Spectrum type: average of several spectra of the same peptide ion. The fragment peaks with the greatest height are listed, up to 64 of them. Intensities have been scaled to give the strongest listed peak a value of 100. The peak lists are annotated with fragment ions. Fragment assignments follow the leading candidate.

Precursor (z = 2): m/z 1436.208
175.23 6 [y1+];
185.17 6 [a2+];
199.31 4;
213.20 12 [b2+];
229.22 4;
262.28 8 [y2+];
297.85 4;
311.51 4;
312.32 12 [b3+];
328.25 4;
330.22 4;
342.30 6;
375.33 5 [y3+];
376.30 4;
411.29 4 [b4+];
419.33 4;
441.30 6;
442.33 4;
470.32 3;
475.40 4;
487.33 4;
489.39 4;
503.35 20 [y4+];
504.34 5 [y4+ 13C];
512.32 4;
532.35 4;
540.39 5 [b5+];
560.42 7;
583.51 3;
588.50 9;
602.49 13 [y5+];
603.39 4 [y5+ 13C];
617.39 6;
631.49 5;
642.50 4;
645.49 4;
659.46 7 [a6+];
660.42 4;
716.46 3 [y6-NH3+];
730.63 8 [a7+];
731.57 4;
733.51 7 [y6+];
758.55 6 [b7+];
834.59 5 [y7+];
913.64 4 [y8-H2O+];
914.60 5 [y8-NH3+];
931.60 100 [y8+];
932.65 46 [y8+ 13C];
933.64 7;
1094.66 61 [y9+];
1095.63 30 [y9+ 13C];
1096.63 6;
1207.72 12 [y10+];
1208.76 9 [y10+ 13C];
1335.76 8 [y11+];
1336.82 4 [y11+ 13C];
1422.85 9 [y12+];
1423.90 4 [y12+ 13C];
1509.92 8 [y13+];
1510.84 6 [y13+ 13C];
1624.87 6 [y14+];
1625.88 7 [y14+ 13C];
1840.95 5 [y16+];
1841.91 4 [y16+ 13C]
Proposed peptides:
#1 LVVVEFAASDSEDSSQIYPTMVQLSR (prob. 99%)
Formula: C125H199N31O44S
Calculated monoisotopic mass: 2870.4008 Da
Intensity explained: 78%
Backbone bonds with an ion: 20 of 25
Residues whose order the peaks leave open: L1-V2, F6-A7, A8-D10, S11-E12

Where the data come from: Species sampled: Zea mays. Fragmentation: HCD. Fragment masses are of low resolution, good to about 0.5 m/z.